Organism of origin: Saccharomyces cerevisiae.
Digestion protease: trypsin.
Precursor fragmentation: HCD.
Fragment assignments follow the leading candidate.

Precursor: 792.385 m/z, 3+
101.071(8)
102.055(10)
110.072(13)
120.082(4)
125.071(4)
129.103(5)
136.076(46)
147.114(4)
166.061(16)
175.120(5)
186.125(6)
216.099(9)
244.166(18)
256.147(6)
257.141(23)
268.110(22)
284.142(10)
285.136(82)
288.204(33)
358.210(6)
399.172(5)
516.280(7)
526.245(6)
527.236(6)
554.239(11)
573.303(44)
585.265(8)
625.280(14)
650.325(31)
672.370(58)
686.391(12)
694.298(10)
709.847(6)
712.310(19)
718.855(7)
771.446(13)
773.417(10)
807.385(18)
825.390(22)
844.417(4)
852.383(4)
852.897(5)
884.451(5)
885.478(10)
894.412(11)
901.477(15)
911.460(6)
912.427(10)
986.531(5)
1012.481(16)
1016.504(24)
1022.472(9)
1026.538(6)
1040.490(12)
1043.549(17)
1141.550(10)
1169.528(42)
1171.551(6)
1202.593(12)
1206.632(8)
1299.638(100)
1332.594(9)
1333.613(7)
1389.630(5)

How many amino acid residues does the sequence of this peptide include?
Peptide length = 23 residues.

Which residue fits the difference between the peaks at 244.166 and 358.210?
Spacing 114.044 -> asparagine (N), residue mass 114.043.

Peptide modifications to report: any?
Yes, namely cyclisation to pyroglutamate on the N-terminus.

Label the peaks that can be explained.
{"internal-FH": 285.136, "y7": 672.370, "Imm-Y": 136.076, "y6": 573.303, "b11": 1169.528, "internal-FH-CO": 257.141, "b8": 825.390, "b7": 712.310, "y2": 244.166, "b8-H2O": 807.385, "y11": 1043.549, "b6": 625.280, "Imm-H": 110.072, "y8": 771.446, "b10": 1040.490, "b9-H2O": 894.412, "b5": 554.239, "b9": 912.427, "y9": 885.478, "b7-H2O": 694.298, "Imm-E": 102.055, "internal-SQ": 216.099, "b12": 1332.594, "b10-H2O": 1022.472, "Imm-Q": 101.071, "b11++": 585.265, "y12": 1206.632, "y5": 516.280, "y11-NH3": 1026.538, "y18++": 911.460, "y3": 358.210, "a5": 526.245, "b4-H2O": 399.172, "y1-H2O": 129.103, "b13": 1389.630, "y10": 986.531, "y1": 147.114, "b16++": 852.383, "Imm-F": 120.082}

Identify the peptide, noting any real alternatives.
(pyro)-QGTFHASISQEYGTNVVGGTNPK
Match confidence: firm, 99%
Could also be: none found

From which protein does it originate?
Succinate--CoA ligase [ADP-forming] subunit alpha, mitochondrial (LSC1, P53598), residues 48 to 70.